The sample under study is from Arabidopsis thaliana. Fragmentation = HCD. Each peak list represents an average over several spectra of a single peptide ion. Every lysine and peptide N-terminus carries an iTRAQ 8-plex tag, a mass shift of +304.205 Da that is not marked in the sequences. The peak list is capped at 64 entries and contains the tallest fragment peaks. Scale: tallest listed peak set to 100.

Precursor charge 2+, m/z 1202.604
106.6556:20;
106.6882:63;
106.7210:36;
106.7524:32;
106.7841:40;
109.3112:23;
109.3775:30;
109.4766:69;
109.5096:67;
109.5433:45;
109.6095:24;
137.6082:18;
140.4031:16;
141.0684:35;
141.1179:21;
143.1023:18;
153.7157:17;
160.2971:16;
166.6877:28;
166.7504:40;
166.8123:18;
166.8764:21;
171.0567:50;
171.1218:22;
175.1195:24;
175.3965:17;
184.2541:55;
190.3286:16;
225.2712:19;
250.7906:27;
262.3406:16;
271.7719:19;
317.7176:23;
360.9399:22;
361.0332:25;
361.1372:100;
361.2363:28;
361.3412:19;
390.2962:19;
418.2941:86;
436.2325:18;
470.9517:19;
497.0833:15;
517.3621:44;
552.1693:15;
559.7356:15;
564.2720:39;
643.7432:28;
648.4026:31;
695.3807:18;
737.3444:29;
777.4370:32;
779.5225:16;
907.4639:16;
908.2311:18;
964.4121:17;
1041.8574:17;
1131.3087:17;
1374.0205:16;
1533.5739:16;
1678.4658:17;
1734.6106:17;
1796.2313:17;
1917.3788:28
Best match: IVMELYADTTPETAENFR - fairly high
Molecular formula: C99[13C]7H166N25[15N]O35S | Intensity explained: 16% | Bond coverage: 7 of 17 | Source protein: Peptidyl-prolyl cis-trans isomerase CYP19-1 (CYP19-1, Q38900) | Species: Arabidopsis thaliana
Marked peaks: y1+ at 175.1195, a1+ at 390.2962, b1+ at 418.2941, y3+ at 436.2325, b2+ at 517.3621, b3+ at 648.4026, y6+ at 737.3444, b4+ at 777.4370